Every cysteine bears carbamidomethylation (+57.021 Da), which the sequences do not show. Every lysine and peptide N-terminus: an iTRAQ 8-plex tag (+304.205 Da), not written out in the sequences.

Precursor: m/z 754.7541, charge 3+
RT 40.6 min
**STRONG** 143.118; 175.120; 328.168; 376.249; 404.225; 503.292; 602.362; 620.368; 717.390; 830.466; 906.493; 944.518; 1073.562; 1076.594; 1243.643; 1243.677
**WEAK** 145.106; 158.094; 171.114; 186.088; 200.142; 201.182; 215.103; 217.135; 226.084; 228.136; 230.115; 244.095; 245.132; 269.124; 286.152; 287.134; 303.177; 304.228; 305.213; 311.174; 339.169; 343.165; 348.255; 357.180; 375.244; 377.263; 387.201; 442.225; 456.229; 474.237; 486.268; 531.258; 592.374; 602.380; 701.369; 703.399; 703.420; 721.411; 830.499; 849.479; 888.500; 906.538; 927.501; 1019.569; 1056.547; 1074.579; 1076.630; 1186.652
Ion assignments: {"143.118": "GL-CO internal", "158.094": "y1-NH3+", "171.114": "GL internal", "175.120": "y1+", "186.088": "QG internal", "215.103": "DV internal", "228.136": "NI internal", "230.115": "TQ internal", "269.124": "TQG-H2O internal", "286.152": "y2-NH3+", "287.134": "TQG internal", "303.177": "y2+", "305.213": "whole tag", "348.255": "a1+", "376.249": "b1+", "387.201": "y3-NH3+", "404.225": "y3+", "442.225": "NIDV internal", "474.237": "PFTQ internal", "486.268": "y4-NH3+", "503.292": "y4+", "531.258": "PFTQG internal", "592.374": "a3+", "602.362": "y5+", "620.368": "b3+", "703.399": "b4-H2O+", "717.390": "y6+", "721.411": "b4+", "830.466": "y7+", "849.479": "b5+", "888.500": "b6-H2O+", "906.493": "b6+", "927.501": "y8-NH3+", "944.518": "y8+", "1019.569": "b7+", "1056.547": "y9-NH3+", "1073.562": "y9+", "1076.594": "b8+", "1186.652": "y10+", "1243.677": "y11+"}
Putative peptide: APFTQGLGLENIDVVTQR
Est. probability: 0.99
Theoretical neutral mass: 2261.2322 Da; Error: +3.6 ppm; Explained intensity: 81%; Bond coverage: 16 of 17; Residues the ladder does not order: P2-F3

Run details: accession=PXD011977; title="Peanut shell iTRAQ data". Organism of origin: Arachis hypogaea. Recorded for this sample: run type: fraction series; material: shell; extract: high-pH reversed-phase peptide fraction; itraq channels: mixed treatment conditions. The enzyme used for digestion was trypsin. Mass spectrometer: TripleTOF 5600.